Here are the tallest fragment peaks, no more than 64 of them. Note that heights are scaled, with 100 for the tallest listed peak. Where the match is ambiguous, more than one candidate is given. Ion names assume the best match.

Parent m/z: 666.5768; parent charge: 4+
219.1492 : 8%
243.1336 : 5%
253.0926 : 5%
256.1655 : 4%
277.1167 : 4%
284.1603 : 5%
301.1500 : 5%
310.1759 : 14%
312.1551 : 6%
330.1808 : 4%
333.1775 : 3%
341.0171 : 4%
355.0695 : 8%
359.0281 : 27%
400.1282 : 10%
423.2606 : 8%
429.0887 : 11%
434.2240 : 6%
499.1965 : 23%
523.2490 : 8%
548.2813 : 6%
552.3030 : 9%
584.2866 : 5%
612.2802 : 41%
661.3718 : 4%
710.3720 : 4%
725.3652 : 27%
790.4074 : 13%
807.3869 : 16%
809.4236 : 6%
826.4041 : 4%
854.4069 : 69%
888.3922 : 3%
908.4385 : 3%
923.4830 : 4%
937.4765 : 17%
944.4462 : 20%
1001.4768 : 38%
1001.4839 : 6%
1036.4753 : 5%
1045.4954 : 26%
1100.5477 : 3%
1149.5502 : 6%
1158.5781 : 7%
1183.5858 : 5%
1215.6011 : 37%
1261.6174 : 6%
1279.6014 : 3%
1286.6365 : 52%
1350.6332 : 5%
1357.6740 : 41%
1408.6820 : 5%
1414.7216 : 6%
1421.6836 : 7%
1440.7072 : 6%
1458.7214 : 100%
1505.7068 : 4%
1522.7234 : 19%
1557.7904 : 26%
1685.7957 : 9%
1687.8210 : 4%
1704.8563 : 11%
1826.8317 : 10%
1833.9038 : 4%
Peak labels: 253.0926: b2, 310.1759: y2, 423.2606: y3, 552.3030: y4, 807.3869: y7-64, 944.4462: y8-64, 1045.4954: y9-64, 1158.5781: y10-64, 1215.6011: y11-64, 1279.6014: y11, 1286.6365: y12-64, 1350.6332: y12, 1357.6740: y13-64, 1421.6836: y13, 1458.7214: y14-64, 1505.7068: y14-17, 1522.7234: y14, 1557.7904: y15-64, 1704.8563: y16-64, 1833.9038: y17-64
Interpretation: DHM[Carbamidomethyl]VLLEFVTAAGITHGM[Oxidation]DELYK
Confidence in the match: 25%
Other possibilities: DHMVLLE[Carbamidomethyl]FVTAAGITHGM[Oxidation]DELYK - 10%
The site of the modification is ambiguous.
Measured neutral mass: 2662.278 Da

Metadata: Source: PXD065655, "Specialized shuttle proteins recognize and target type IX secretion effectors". Taxonomy: Flavobacterium johnsoniae. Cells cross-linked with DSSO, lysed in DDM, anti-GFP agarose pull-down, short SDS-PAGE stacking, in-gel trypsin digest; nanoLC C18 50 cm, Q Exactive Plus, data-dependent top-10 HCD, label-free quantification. Recorded for this sample: strain: CJ1827 (streptomycin-resistant derivative of ATCC 17061); material: cell lysate; medium: Casitone Yeast Extract (CYE); extract: anti-GFP co-immunoprecipitation after DSSO cross-linking. Proteolytic enzyme: trypsin. The measurements were made on Q Exactive Plus. Multiply charged fragments may be listed at their singly charged m/z, since the data were charge-deconvoluted.